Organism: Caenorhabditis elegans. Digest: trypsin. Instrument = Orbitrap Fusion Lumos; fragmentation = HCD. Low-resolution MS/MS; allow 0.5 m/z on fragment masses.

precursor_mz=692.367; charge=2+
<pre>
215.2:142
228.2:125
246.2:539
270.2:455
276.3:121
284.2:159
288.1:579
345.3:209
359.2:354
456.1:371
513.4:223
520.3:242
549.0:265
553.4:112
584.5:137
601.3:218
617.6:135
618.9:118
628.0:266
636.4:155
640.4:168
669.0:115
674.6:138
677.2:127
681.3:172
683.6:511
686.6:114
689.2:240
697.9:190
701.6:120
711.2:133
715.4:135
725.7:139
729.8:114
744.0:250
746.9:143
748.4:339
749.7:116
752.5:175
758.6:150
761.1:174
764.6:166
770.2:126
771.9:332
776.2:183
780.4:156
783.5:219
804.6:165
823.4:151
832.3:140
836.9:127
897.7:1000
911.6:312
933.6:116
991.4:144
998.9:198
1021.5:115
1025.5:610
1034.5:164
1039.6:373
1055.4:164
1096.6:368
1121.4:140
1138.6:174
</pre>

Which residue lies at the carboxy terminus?
K, lysine.

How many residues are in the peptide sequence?
The peptide has 12 residues.

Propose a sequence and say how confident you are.
[Acetyl]-SSAAKNFYQVVK (confident)

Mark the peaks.
246.2 y2
345.3 y3
636.4 y5
783.5 y6
897.7 y7
1025.5 y8
513.4 y8++
1096.6 y9
549.0 y9++
584.5 y10++
628.0 y11++
288.1 b3
359.2 b4
601.3 b6
748.4 b7
911.6 b8
1039.6 b9
1138.6 b10
228.2 y2-H2O
270.2 b3-H2O
1021.5 b9-H2O
683.6 p-H2O++

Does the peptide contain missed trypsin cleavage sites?
1 missed: after K5.

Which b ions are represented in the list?
b3, b4, b6, b7, b8, b9 and b10.

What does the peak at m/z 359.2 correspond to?
m/z 359.2, ion b4, the first 4 residues (SSAA), charge 1+.